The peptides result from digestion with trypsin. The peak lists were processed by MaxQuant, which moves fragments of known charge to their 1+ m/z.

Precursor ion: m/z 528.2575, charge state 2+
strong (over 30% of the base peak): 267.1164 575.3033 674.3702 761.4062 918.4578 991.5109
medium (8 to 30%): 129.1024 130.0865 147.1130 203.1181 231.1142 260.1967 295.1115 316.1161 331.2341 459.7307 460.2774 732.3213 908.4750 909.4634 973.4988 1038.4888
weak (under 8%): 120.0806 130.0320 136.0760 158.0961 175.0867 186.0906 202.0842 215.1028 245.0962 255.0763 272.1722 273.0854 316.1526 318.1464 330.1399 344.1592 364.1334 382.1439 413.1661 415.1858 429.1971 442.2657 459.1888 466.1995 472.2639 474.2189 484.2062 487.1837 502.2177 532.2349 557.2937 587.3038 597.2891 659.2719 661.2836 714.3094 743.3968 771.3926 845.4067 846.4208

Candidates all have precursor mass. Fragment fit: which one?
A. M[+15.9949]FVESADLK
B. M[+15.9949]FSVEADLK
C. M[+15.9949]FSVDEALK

M[+15.9949]FSVDEALK (C).

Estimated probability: 99%
Peak annotations:
m/z 120.0806: immonium F
m/z 129.1024: y(1)-H2O
m/z 130.0865: y(1)-NH3
m/z 147.1130: y(1)
m/z 215.1028: internal-VD
m/z 231.1142: b(2)-CH4SO
m/z 260.1967: y(2)
m/z 267.1164: a(2)
m/z 295.1115: b(2)
m/z 316.1161: internal-DEA
m/z 318.1464: b(3)-CH4SO
m/z 331.2341: y(3)
m/z 364.1334: b(3)-H2O
m/z 382.1439: b(3)
m/z 415.1858: internal-VDEA
m/z 429.1971: internal-DEAL
m/z 442.2657: y(4)-H2O
m/z 460.2774: y(4)
m/z 557.2937: y(5)-H2O
m/z 575.3033: y(5)
m/z 661.2836: b(6)-CH4SO
m/z 674.3702: y(6)
m/z 732.3213: b(7)-CH4SO
m/z 743.3968: y(7)-H2O
m/z 761.4062: y(7)
m/z 845.4067: b(8)-CH4SO
m/z 908.4750: y(8)